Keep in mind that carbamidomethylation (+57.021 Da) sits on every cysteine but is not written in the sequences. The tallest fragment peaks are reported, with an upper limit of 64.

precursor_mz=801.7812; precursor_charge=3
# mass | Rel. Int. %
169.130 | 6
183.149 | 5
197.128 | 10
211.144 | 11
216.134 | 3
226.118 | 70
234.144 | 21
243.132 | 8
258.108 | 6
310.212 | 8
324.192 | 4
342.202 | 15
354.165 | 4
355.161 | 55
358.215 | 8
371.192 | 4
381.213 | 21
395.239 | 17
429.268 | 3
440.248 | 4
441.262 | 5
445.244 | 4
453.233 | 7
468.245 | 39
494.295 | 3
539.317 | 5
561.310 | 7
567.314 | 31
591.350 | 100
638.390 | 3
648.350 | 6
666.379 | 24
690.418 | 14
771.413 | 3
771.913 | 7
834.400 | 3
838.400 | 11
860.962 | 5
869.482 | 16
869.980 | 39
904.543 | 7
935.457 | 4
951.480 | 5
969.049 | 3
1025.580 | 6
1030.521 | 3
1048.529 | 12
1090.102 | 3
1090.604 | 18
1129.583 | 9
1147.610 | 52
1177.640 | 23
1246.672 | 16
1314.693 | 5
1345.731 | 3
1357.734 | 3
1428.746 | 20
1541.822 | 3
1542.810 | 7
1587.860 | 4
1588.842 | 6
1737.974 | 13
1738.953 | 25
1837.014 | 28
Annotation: 183.149 internal PL-CO; 197.128 internal VP; 211.144 internal PL; 216.134 y2-H2O; 226.118 b2; 234.144 y2; 243.132 internal EL; 258.108 internal QE; 310.212 internal PVI; 324.192 internal ELV-H2O; 342.202 internal ELV; 355.161 b3; 358.215 internal PLF; 371.192 internal QEL; 381.213 y3; 440.248 a4; 445.244 internal PLFS; 468.245 b4; 494.295 y4; 539.317 a5; 561.310 internal PVIGGH; 567.314 b5; 591.350 y5; 638.390 a6; 648.350 b13-H2O²⁺; 666.379 b6; 690.418 y6; 771.413 y15²⁺; 860.962 y17-NH3²⁺; 869.482 y17²⁺; 904.543 y8; 1090.604 y10; 1177.640 y11; 1314.693 y12; 1428.746 y14; 1541.822 y15; 1837.014 y18
Suggested sequence: PQELVVPVIGGHSGETIVPLFSK, secure, 99%
Mods: none
Calculated mass: 2402.3209 Da
Share of listed intensity explained: 69%
Backbone bonds with an ion: 16 of 22
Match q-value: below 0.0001
Protein match: Malate dehydrogenase (SMACR_07106, A0A8S8ZPP0)
Measured neutral mass: 2402.322 Da

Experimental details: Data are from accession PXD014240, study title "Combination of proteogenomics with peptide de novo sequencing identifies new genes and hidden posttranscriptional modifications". Sample source (organism): Sordaria macrospora. Experimental condition: strain: R19027 (wild type); genotype: wild type; genome: PRJNA391581; material: mycelium; time: 7 days; medium: BMM liquid medium; method: trypsin digestion, pH 8. Protein digestion was performed with trypsin.